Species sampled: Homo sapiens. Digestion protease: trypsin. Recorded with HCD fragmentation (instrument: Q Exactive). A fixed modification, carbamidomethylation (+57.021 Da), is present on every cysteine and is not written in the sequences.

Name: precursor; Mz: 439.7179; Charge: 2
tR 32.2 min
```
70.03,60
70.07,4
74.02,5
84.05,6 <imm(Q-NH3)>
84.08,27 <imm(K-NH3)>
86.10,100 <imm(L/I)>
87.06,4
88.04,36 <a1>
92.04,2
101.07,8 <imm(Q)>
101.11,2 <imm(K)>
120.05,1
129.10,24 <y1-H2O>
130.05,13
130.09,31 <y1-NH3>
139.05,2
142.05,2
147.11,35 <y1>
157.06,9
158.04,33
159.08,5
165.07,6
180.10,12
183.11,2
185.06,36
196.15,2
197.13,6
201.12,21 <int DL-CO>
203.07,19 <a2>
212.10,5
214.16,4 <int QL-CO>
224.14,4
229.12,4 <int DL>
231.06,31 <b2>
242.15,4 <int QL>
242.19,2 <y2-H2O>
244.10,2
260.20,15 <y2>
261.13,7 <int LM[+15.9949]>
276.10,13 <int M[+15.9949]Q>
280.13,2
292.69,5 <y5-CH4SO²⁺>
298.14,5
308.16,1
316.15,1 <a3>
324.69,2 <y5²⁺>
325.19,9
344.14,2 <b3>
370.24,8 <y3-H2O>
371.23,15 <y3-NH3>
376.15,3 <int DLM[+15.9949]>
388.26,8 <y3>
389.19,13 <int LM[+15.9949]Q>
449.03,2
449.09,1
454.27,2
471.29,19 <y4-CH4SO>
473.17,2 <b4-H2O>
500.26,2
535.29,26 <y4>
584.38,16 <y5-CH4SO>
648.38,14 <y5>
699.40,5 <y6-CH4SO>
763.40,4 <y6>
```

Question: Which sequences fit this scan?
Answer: N[+0.9840]DLM[+15.9949]QLK
Assignment confidence: 99%

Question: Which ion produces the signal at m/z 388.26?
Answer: m/z 388.26 is labelled y3, which refers to the last 3 residues (QLK), charge 1+.